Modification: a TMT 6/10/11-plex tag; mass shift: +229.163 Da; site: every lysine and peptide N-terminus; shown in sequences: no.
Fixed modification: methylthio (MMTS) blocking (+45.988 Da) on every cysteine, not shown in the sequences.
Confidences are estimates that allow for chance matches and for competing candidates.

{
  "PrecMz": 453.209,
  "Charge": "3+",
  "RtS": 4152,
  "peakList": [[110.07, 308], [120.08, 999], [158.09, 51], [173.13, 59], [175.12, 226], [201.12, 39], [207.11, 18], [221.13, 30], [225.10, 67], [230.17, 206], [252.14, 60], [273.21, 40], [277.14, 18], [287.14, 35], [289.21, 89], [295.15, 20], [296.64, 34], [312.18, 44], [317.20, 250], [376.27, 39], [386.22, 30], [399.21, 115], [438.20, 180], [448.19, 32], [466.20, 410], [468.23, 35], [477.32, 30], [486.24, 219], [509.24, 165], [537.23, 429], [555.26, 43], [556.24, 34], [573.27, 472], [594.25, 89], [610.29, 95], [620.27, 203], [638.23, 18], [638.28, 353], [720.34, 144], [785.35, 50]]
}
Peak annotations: {"175.12": "y1 +R", "312.18": "y2 +H", "399.21": "y3 +S", "486.24": "y4 +S", "573.27": "y5 +S", "287.14": "y5²⁺", "720.34": "y6 +F", "317.20": "b1 +S", "466.20": "b2 +C", "537.23": "b3 +A", "638.28": "b4 +T", "785.35": "b5 +F", "158.09": "y1-NH3", "295.15": "y2-NH3", "468.23": "y4-H2O", "555.26": "y5-H2O", "556.24": "y5-NH3", "448.19": "b2-H2O", "620.27": "b4-H2O", "289.21": "a1", "438.20": "a2", "509.24": "a3", "610.29": "a4", "225.10": "internal SH", "110.07": "imm H", "120.08": "imm F", "230.17": "intact tag"}
Ranked matches: {"SCATFSSSHR": "99%"}
Modified residues: only the fixed ones
Chemical formula: C52[13C]4H89N16[15N]O18S2
Matched intensity: 91%
Backbone bonds with an ion: 9 of 9
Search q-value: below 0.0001
Stretches of unproven order: none

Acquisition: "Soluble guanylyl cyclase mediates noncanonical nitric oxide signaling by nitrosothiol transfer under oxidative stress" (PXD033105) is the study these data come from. Species in the dataset: Mus musculus and Rattus norvegicus. Proteins were subjected to digestion with trypsin. Measured on Q Exactive HF.